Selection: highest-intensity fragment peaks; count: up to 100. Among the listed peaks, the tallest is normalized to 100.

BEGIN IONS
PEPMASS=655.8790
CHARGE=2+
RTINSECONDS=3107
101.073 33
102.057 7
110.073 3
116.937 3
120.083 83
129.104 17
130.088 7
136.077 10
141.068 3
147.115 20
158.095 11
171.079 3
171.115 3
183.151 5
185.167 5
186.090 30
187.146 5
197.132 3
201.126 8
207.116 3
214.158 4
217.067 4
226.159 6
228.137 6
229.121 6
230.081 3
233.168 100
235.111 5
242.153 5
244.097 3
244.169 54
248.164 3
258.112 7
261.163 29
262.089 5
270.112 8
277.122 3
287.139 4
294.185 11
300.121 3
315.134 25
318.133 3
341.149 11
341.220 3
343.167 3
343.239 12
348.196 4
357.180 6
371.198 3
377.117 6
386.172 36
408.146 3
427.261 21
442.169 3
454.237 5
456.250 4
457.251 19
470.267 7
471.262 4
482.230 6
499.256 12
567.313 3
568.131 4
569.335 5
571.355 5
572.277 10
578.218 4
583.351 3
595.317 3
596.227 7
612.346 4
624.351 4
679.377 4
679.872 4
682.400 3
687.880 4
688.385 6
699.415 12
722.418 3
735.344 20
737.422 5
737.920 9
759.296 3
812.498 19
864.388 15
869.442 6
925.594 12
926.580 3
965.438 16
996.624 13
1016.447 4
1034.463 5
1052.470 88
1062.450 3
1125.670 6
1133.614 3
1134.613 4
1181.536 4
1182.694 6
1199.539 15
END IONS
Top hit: (+57.02)-AGEALLQEVVPK
Confidence: moderate
Peak annotations: y1 at 147.115 | y2 at 244.169 | y3 at 343.239 | y5 at 571.355 | y6 at 699.415 | y7 at 812.498 | y8 at 925.594 | y9 at 996.624 | y10 at 1125.670 | y11 at 1182.694 | b2 at 186.090 | b3 at 315.134 | b4 at 386.172 | b5 at 499.256 | b6 at 612.346 | b8 at 869.442 | y1-H2O at 129.104 | y1-NH3 at 130.088 | y2-H2O at 226.159 | a1 at 101.073 | a2 at 158.095 | a3 at 287.139 | a5 at 471.262 | int(GEA) at 258.112 | int(QEV) at 357.180 | int(LQE) at 371.198 | int(EALL) at 427.261 | int(QEVV) at 456.250 | int(LQEV) at 470.267 | Imm-E at 102.057

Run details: The sample: material: bacterial cells; medium: meat simulation medium; time: exponential growth phase. The digestion used trypsin. Precursors were fragmented using HCD; instrument: Q Exactive HF-X.